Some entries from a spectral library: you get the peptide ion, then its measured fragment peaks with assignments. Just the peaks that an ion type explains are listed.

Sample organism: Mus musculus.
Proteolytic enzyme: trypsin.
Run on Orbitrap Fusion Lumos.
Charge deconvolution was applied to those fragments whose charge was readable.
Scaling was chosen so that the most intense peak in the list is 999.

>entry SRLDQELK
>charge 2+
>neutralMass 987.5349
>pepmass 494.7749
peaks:
m/z 102.055 (47) = immonium E
m/z 129.102 (182) = y1-H2O
m/z 130.086 (156) = y1-NH3
m/z 147.113 (277) = y1
m/z 227.114 (84) = b2-NH3
m/z 242.187 (29) = y2-H2O
m/z 244.141 (39) = b2
m/z 260.197 (211) = y2
m/z 356.668 (18) = b6-NH3++
m/z 357.226 (21) = b3
m/z 371.231 (21) = y3-H2O
m/z 455.227 (20) = b4-NH3
m/z 472.253 (376) = b4
m/z 485.766 (28) = parent-H2O++
m/z 499.289 (19) = y4-H2O
m/z 500.273 (28) = y4-NH3
m/z 517.299 (32) = y4
m/z 572.315 (42) = a5
m/z 583.286 (22) = b5-NH3
m/z 600.311 (373) = b5
m/z 632.326 (20) = y5
m/z 701.358 (409) = a6
m/z 712.327 (32) = b6-NH3
m/z 729.353 (999) = b6
m/z 745.409 (47) = y6
m/z 814.440 (217) = a7
m/z 842.435 (199) = b7
m/z 988.544 (647) = parent
Confidence: almost certain